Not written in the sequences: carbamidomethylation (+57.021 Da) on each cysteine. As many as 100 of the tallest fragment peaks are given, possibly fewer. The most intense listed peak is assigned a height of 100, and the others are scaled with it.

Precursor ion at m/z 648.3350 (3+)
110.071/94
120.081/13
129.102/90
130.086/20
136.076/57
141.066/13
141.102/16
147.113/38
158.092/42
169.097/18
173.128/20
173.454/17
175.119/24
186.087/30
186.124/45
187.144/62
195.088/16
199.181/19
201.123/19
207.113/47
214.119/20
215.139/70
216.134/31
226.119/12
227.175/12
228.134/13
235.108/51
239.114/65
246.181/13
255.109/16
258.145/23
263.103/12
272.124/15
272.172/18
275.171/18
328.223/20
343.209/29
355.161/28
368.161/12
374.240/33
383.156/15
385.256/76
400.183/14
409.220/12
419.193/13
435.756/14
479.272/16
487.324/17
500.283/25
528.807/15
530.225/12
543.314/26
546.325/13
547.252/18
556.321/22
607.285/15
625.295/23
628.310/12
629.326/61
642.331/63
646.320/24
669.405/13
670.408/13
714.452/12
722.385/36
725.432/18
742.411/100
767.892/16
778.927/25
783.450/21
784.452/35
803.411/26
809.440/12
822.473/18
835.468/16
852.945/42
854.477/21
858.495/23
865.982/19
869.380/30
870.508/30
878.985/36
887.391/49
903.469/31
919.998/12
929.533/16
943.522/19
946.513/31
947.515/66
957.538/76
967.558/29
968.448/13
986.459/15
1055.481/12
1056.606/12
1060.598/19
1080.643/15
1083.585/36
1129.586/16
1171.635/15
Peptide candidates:
* HTVASEFDVSKLEDLPR 0.99
Calculated mass: 1941.9796 Da
Backbone bonds with an ion: 15 of 16
Source protein: L-asparagine amidohydrolase (ansA, A0AA86AQI4)
Protein positions: 219-235
Organism: Sulfurospirillum multivorans
Stretches of unproven order: S5-E6
Interpreted peaks: imm(H) (110.071); imm(F) (120.081); y1-NH3+ (158.092); y1+ (175.119); b2+ (239.114); internal-VAS (258.145); y2+ (272.172); y3+ (385.256); b4+ (409.220); y7++ (435.756); y8++ (479.272); y4+ (500.283); y9++ (528.807); b6-H2O+ (607.285); b6+ (625.295); y5+ (629.326); p-H2O+++ (642.331); y6+ (742.411); y13++ (767.892); y14++ (803.411); y15++ (852.945); b8-H2O+ (869.380); y7+ (870.508); b8+ (887.391); y16++ (903.469); y8+ (957.538); b9-H2O+ (968.448); b9+ (986.459); b10-H2O+ (1055.481); y9+ (1056.606); y10+ (1171.635)

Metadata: The study covers Sulfurospirillum multivorans and Sulfurospirillum cavolei NBRC 109482. Sample details: material: cells; extract: crude extract, short SDS gel cleanup. Enzyme: trypsin. How were the spectra acquired? On Orbitrap Fusion, using HCD.